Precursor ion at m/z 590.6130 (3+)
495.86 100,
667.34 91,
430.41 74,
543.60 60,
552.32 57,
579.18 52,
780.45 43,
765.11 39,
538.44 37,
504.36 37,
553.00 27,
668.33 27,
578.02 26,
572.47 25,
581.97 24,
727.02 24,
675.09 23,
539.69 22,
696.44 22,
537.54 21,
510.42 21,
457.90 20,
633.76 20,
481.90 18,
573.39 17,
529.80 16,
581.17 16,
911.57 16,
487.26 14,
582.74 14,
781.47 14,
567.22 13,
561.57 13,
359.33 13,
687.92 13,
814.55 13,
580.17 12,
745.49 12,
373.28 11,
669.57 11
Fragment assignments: y5 at 504.36; y6 at 667.34; y7 at 780.45; y8 at 911.57; y10(2+) at 581.97; y12(2+) at 696.44; y13(2+) at 765.11; y14(2+) at 814.55; y15(3+) at 567.22; b7 at 745.49; b7(2+) at 373.28; b8(2+) at 430.41; b9(2+) at 495.86; b10(2+) at 552.32; b11(2+) at 633.76; b13(2+) at 727.02; y14(3+) or b10-H2O(2+) at 543.60; y6+i at 668.33; y7+i at 781.47
Call: AAVHTQHNMLYADNGK (99%)
Modifications: none | Formula: C75H116N24O24S | Mass error: -8.1 ppm | Explained intensity: 62% | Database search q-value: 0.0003 | Protein: C2 domain-containing protein (CHLRE_02g076050v5, A0A2K3E082) | Residues: 331-346

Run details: The sample under study is from Chlamydomonas reinhardtii. Peptides were produced with trypsin as the protease. Fragment tolerance: 0.5 m/z.